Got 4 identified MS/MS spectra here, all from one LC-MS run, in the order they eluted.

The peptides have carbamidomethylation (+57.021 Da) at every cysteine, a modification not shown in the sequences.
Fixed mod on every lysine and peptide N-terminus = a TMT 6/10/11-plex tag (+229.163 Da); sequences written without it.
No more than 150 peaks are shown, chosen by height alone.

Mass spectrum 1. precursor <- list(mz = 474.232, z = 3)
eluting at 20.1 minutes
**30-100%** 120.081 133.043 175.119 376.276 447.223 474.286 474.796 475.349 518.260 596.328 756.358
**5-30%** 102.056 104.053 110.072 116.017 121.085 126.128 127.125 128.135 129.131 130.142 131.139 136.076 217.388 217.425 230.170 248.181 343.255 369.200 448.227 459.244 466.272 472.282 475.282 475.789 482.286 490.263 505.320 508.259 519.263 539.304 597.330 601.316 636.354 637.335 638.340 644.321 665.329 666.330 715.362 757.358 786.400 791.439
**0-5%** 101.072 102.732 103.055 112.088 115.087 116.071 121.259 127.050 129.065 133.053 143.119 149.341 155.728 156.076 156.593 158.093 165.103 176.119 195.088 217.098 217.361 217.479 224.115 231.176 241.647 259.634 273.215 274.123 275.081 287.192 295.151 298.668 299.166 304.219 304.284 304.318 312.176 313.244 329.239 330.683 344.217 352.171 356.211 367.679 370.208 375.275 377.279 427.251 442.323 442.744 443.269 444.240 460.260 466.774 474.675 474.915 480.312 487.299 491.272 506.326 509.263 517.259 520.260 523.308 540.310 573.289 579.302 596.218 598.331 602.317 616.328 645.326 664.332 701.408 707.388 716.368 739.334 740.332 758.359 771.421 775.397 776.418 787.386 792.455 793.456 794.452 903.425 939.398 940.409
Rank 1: GCAFCGGLGHR (near certain, 99%)
Peak labels:
ion	m/z
y1	175.119
y2	312.176
y2++	156.593
y3	369.200
y4	482.286
y4++	241.647
y5	539.304
y6	596.328
y6++	298.668
y7	756.358
y8	903.425
b1	287.192
b2	447.223
b3	518.260
b4	665.329
b7	939.398
y1-NH3	158.093
y2-NH3	295.151
y3-NH3	352.171
y6-NH3	579.302
y7-NH3	739.334
a3	490.263
a4	637.335
internal GH	195.088
internal CGG	275.081
imm(H)	110.072
imm(R-NH3)	112.088
imm(F)	120.081
imm(C(cam))	133.043
tag ion	230.170
reporter	126.128
reporter	127.125
reporter	128.135
reporter	129.131
reporter	130.142
reporter	131.139
imm(F) 13C	121.085
tag ion 13C	231.176
b2 13C	448.227
b3 13C	519.263
y5 13C	540.310
y6 13C	597.330
y6 13C2	598.331
a4 13C	638.340
b4 13C	666.330
y7-NH3 13C	740.332
y7 13C	757.358
y7 13C2	758.359
b7 13C	940.409

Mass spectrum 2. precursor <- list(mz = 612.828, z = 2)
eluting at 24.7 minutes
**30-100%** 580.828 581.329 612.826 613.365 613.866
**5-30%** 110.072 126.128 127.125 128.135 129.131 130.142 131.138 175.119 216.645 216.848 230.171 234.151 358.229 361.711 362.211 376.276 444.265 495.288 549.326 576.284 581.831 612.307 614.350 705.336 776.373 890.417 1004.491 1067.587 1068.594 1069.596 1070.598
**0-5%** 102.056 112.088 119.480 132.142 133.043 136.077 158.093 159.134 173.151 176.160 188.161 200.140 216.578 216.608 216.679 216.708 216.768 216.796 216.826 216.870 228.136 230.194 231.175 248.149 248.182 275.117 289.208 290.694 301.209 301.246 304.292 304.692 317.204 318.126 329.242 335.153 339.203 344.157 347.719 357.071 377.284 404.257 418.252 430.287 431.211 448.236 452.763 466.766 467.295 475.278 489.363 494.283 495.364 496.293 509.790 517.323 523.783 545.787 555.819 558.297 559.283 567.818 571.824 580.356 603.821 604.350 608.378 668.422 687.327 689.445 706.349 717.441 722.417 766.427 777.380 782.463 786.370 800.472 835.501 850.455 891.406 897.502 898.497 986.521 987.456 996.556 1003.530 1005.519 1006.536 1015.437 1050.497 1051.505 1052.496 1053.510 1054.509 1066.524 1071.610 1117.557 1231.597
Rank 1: SLSSLM[+15.9949]GER (very likely, 90%)
Protein: Proton myo-inositol cotransporter (Slc2a13, Q921A2)
Peak labels:
ion	m/z
y1	175.119
b1	317.204
b2	430.287
b3	517.323
b4	604.350
b5	717.441
y1-NH3	158.093
y3-NH3	344.157
b6-CH4SO	800.472
a1	289.208
a5	689.445
precursor-CH4SO++	580.828
precursor-H2O++	603.821
precursor++	612.826
imm(E)	102.056
imm(R-NH3)	112.088
tag ion	230.171
reporter	126.128
reporter	127.125
reporter	128.135
reporter	129.131
reporter	130.142
reporter	131.138
reporter 13C	132.142
tag ion 13C	231.175
precursor-CH4SO++ 13C	581.329
precursor-CH4SO++ 13C2	581.831
Likely interfering peptide: QHLNLNNAEQLCR (3+, m/z 613.66): y2 335.153, y3 448.236, b2 495.288, b3 608.378, y5 705.336, b4 722.417, y6 776.373, b5 835.501, y7 890.417, y10 1231.597

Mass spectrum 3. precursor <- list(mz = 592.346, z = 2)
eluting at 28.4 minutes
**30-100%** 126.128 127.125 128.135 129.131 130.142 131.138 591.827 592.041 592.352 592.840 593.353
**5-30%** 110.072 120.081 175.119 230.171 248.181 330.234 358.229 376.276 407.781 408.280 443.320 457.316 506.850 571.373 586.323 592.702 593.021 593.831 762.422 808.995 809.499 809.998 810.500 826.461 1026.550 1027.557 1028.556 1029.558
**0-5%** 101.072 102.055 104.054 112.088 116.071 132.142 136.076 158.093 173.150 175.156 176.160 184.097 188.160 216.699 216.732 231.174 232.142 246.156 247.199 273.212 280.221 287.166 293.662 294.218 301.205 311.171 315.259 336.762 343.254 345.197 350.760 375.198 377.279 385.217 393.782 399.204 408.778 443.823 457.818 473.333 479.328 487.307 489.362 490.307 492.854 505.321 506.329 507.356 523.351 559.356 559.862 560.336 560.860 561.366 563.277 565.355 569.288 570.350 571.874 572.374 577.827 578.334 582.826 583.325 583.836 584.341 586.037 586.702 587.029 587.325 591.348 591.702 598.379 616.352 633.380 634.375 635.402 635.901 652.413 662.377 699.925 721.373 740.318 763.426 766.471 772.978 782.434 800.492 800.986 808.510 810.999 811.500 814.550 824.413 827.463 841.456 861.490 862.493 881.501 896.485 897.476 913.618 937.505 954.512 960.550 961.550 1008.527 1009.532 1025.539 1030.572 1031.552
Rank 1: QPMPVNIR (very likely, 95%)
Protein: Chromatin target of PRMT1-like 1 (Chtopl1, M0RDD7)
Peak labels:
ion	m/z
y1	175.119
y7	826.461
b1	358.229
b3	586.323
b6	896.485
y1-NH3	158.093
y3-NH3	385.217
a1	330.234
imm(Q)	101.072
imm(M)	104.054
imm(R-NH3)	112.088
tag ion	230.171
reporter	126.128
reporter	127.125
reporter	128.135
reporter	129.131
reporter	130.142
reporter	131.138
reporter 13C	132.142
tag ion 13C	231.174
b3 13C	587.325
y7 13C	827.463
Likely interfering peptide: KLNVVEQEK (3+, m/z 592.04): y1 376.276, y2 505.321, y3 633.380, y4 762.422, b3 814.550, y5 861.490

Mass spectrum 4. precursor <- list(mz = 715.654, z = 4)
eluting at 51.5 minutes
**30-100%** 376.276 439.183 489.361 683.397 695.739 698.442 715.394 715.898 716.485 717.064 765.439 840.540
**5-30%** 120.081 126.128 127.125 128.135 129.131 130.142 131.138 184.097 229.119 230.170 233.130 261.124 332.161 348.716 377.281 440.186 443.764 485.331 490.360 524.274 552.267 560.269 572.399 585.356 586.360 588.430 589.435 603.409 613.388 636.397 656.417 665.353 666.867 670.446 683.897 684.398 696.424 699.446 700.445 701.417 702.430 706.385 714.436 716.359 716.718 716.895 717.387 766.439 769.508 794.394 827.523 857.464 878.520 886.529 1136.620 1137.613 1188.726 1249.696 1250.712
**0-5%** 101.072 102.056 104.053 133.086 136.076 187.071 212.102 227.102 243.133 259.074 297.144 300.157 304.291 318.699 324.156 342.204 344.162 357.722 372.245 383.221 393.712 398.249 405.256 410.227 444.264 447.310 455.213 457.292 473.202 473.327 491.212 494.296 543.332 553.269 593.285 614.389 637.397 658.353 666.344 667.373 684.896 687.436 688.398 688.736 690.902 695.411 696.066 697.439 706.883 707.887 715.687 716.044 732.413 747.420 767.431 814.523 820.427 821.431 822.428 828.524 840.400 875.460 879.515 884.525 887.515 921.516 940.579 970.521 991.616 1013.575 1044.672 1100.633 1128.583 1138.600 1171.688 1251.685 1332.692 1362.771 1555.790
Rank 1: AALQTIGEDQGQNPYTELLVLK (very likely, 90%)
Peak labels:
ion	m/z
y1	376.276
y2	489.361
y3	588.430
b2	372.245
b3	485.331
b4	613.388
b6	827.523
b8	1013.575
b13	1555.790
y10-NH3++	701.417
y11-NH3++	765.439
b5-H2O	696.424
internal IGE	300.157
internal PYTE	491.212
internal PYTELL	717.387
imm(Q)	101.072
imm(E)	102.056
imm(Y)	136.076
tag ion	230.170
reporter	126.128
reporter	127.125
reporter	128.135
reporter	129.131
reporter	130.142
reporter	131.138
y1 13C	377.281
y2 13C	490.360
y3 13C	589.435
b4 13C	614.389
b6 13C	828.524

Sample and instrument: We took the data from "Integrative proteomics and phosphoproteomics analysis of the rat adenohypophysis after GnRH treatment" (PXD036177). Origin (species): Rattus norvegicus. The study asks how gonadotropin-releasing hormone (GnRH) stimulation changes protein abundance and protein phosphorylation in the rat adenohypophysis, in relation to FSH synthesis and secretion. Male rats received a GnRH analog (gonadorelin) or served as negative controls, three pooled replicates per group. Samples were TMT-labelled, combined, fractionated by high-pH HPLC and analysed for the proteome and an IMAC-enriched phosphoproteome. Sample conditions: material: adenohypophysis; multiplexed conditions: negative control and GnRH (gonadorelin) treated. The proteins underwent trypsin digestion. MS/MS on Q Exactive HF, fragmentation by HCD.